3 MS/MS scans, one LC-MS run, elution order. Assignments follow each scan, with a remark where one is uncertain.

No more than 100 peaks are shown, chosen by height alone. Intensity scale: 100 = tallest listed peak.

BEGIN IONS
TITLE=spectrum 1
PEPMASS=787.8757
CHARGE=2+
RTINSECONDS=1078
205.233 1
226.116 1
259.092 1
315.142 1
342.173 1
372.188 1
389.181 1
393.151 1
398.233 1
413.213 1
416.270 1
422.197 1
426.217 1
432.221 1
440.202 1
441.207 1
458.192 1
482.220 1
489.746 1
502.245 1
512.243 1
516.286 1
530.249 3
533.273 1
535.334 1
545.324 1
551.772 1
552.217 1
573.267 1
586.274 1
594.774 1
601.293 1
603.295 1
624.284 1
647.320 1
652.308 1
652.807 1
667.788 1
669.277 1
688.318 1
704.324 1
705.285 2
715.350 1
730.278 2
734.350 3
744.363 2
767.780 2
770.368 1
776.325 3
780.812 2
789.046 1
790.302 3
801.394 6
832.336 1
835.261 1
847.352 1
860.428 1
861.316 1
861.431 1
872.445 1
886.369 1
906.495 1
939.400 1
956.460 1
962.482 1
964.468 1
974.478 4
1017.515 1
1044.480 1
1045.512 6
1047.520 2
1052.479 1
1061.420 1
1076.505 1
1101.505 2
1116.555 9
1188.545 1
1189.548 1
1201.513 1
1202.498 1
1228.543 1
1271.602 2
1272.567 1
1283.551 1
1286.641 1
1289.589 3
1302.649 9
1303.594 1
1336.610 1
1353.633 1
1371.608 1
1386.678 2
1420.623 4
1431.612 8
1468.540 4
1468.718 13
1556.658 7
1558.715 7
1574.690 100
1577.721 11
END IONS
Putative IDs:
#1 STGGGVAANDEAEIVGK	90%
Ion assignments:
* 545.32 = y_5+
* 860.43 = y_8+
* 974.48 = y_9+
* 1045.51 = y_10+
* 1116.56 = y_11+
* 1386.68 = y_15+
* 744.36 = y_16++
* 530.25 = b_7+
* 601.29 = b_8+
* 1272.57 = b_14+
* 1371.61 = b_15+
* 956.46 = y_9-H2O+
* 441.21 = b_6-H2O+
* 512.24 = b_7-H2O+
* 1353.63 = b_15-H2O+
* 861.43 = y_8+ M+1

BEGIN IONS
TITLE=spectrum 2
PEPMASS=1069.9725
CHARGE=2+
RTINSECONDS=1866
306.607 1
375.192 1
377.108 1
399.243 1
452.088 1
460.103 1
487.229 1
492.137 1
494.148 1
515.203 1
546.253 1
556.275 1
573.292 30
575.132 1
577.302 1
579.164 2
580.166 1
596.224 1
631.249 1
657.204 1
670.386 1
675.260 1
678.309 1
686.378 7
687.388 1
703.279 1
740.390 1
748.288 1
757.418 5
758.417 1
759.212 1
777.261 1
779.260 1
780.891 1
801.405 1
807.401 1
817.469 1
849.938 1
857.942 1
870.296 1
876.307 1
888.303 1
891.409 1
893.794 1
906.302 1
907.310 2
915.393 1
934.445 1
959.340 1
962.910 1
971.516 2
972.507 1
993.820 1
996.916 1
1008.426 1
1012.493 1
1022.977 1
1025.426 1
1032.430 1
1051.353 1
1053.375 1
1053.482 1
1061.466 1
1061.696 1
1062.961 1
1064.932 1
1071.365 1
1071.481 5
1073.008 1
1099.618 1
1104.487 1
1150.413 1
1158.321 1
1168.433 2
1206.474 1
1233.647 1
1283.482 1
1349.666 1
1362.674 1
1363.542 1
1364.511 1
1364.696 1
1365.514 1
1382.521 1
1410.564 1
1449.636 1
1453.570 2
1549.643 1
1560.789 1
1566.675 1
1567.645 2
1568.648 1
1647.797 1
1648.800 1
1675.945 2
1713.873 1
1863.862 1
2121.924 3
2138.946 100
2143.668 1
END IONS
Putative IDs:
#1 C[+57.0215]DTDSPTEYVDVAIPTNNK	90%
Ion assignments:
* 375.19 = y_3+
* 573.29 = y_5+
* 686.38 = y_6+
* 757.42 = y_7+
* 971.52 = y_9+
* 1233.65 = y_11+
* 1362.67 = y_12+
* 1560.79 = y_14+
* 780.89 = y_14++
* 1647.80 = y_15+
* 1863.86 = y_17+
* 377.11 = b_3+
* 492.14 = b_4+
* 579.16 = b_5+
* 777.26 = b_7+
* 906.30 = b_8+
* 1168.43 = b_10+
* 1283.48 = b_11+
* 1382.52 = b_12+
* 1453.57 = b_13+
* 1566.68 = b_14+
* 556.28 = y_5-NH3+
* 740.39 = y_7-NH3+
* 888.30 = b_8-H2O+
* 1051.35 = b_9-H2O+
* 1150.41 = b_10-H2O+
* 1364.51 = b_12-H2O+
* 1061.47 = precursor-NH3++
* 2138.95 = precursor+
* 580.17 = b_5+ M+1
* 758.42 = y_7+ M+1
* 1365.51 = b_12-H2O+ M+1
* 1648.80 = y_15+ M+1

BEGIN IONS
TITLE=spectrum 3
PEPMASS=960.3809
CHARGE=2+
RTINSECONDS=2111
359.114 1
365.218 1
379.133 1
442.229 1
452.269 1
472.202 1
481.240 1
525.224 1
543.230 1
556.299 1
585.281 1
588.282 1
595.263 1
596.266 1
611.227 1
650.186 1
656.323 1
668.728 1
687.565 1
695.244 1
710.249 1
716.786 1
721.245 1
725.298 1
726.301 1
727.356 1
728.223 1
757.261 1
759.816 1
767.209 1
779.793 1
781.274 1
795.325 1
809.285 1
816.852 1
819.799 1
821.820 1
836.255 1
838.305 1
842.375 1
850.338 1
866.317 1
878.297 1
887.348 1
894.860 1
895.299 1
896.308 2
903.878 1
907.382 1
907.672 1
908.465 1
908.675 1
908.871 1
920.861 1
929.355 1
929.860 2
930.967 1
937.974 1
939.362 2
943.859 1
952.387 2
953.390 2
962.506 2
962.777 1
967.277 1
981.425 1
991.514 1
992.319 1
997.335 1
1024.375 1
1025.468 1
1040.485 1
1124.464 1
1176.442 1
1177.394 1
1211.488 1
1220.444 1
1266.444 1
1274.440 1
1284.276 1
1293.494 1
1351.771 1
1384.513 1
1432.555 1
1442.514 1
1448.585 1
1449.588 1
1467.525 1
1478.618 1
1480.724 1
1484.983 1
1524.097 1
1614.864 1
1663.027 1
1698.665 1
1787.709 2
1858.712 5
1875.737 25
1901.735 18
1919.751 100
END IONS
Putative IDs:
#1 DGDAILAADTPTMDDFAK + an iron(III) ion in place of three protons (+52.911 Da) (site open)	40%
#2 none of these	60%
Ion assignments:
* 365.22 = y_3+
* 595.26 = y_5+
* 1025.47 = y_9+
* 1448.59 = y_13+
* 816.85 = y_15++
* 359.11 = b_4+
* 472.20 = b_5+
* 585.28 = b_6+
* 656.32 = b_7+
* 727.36 = b_8+
* 895.30 = b_9+
* 907.38 = y_8-NH3+
* 1787.71 = y_17-NH3+
* 1176.44 = b_12-H2O+
* 1919.75 = precursor+
* 1449.59 = y_13+ M+1

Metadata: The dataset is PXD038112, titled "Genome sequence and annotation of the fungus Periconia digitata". Organism(s): Periconia digitata. Sample conditions: strain: Y3 (CNCM I-4278); material: mycelium. Protein cleavage by trypsin. Instrument for these spectra: timsTOF Pro.